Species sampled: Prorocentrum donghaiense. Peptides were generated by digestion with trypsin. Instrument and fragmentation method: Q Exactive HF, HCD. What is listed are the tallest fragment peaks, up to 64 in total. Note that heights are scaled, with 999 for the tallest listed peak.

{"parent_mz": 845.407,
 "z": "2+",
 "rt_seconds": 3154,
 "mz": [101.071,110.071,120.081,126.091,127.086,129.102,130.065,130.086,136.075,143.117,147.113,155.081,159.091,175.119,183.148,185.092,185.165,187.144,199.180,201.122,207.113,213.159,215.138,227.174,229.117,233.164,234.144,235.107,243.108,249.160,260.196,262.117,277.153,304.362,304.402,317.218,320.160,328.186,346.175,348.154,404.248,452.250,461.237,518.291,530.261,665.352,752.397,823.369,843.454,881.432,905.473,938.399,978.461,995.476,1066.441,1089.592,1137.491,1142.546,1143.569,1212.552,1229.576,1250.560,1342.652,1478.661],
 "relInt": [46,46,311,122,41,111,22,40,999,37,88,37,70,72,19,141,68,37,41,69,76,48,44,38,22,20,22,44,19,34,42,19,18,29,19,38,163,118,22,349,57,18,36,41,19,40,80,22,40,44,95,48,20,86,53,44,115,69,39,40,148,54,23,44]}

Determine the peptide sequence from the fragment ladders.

The precursor's neutral mass is 1688.799 Da, given m/z 845.407 and charge 2+.

y ions, from the C-terminus, starting at water plus a proton (19.018):
y1 147.113: +128.095 = K
y2 260.196: +113.083 = L/I
y3 317.218: +57.022 = G
y4 404.248: +87.030 = S
y5 518.291: +114.043 = N
y6 665.352: +147.061 = F
y7 752.397: +87.045 = S
y8 881.432: +129.035 = E
y9 995.476: +114.044 = N
y10 1142.546: +147.070 = F
y11 1229.576: +87.030 = S
y12 1342.652: +113.076 = L/I
Delta mass, final y ion to intact peptide (MH+): 347.15 = an open gap

The b series goes from the N-terminus, and its starting value is a proton (1.007):
b2 185.092: +184.085 = a gap (could be P + S, in either order)
b3 348.154: +163.062 = Y
b4 461.237: +113.083 = L/I

These singly charged ions give only part of the sequence: [gap 184.085]YLSFNESFNSGLK. Read L as L or I.

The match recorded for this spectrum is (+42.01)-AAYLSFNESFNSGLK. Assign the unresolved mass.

(+42.01)-AA accounts for the 184.085 gap (calc. 184.085).
Peptide mass: 1688.805 Da (calculated).

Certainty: almost certain, 99%
Assignments: y(1) +K at 147.113 | y(2) +L at 260.196 | y(3) +G at 317.218 | y(4) +S at 404.248 | y(5) +N at 518.291 | y(6) +F at 665.352 | y(7) +S at 752.397 | y(8) +E at 881.432 | y(9) +N at 995.476 | y(10) +F at 1142.546 | y(11) +S at 1229.576 | y(12) +L at 1342.652 | b(2) +(+42.01)-AA at 185.092 | b(3) +Y at 348.154 | b(4) +L at 461.237 | y(1)-18 at 129.102 | y(1)-17 at 130.086 | y(9)-17 at 978.461 | y(11)-17 at 1212.552 | b(5)-18 at 530.261 | a(3) at 320.160 | internal LS at 201.122 | internal AY-28 at 207.113 | internal AY at 235.107 | internal YL-28 at 249.160 | internal FN at 262.117 | internal YL at 277.153 | immonium F at 120.081 | immonium Y at 136.075